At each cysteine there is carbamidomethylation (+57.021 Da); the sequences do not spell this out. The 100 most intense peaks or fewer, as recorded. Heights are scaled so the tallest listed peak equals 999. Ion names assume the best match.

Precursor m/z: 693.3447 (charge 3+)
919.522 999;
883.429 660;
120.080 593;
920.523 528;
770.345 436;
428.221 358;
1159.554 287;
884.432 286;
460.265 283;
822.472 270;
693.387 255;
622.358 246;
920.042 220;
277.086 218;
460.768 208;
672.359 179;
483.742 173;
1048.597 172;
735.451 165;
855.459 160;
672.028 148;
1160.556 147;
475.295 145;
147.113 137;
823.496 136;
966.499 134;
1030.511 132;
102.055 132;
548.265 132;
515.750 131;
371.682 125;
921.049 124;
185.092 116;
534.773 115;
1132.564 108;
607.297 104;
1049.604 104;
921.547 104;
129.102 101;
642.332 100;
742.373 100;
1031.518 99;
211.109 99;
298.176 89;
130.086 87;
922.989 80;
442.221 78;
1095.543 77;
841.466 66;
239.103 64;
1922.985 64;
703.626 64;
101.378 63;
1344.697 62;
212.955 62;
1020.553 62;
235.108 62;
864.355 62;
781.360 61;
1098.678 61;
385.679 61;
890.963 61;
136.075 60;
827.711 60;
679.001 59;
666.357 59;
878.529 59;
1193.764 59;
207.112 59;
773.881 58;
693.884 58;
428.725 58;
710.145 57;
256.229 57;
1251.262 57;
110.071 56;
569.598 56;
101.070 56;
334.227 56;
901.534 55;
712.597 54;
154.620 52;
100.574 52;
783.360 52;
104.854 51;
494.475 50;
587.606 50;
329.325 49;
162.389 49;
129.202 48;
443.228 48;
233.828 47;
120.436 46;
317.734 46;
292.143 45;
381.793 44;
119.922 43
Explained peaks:
m/z 147.11: y(1) +K
m/z 475.30: y(4) +NTL
m/z 622.36: y(5) +F
m/z 735.45: y(6) +I
m/z 822.47: y(7) +S
m/z 919.52: y(8) +P
m/z 460.27: y(8)(2+)
m/z 235.11: b(2) +FS
m/z 770.35: b(6)
m/z 385.68: b(6)(2+)
m/z 883.43: b(7) +I
m/z 442.22: b(7)(2+)
m/z 129.10: y(1)-H2O
m/z 130.09: y(1)-NH3
m/z 207.11: a(2)
m/z 185.09: PS internal
m/z 277.09: M(ox)E internal
m/z 298.18: PSI internal
m/z 102.06: imm. E
m/z 120.08: imm. F
m/z 136.08: imm. Y
m/z 460.77: y(8)(2+) iso1
m/z 884.43: b(7) iso1
m/z 920.52: y(8) iso1
Candidate: FSTRDYIM(ox)EPSIFNTLK
Est. probability: 0.99
Other contenders: -
Modified residues: oxidation on M8
Formula: C94H144N22O29S
Calculated monoisotopic mass: 2077.0190 Da
Precursor error: -3.2 ppm
Intensity explained: 48%
Bond coverage: 9 of 16
Species: Homo sapiens
Measured neutral mass: 2077.012 Da
Order not fixed by the main ion series: F1-S2, T3-Y6, M8-E9, N14-L16

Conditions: Biological source: Homo sapiens. The proteins were cleaved with trypsin. Which fragmentation method? HCD.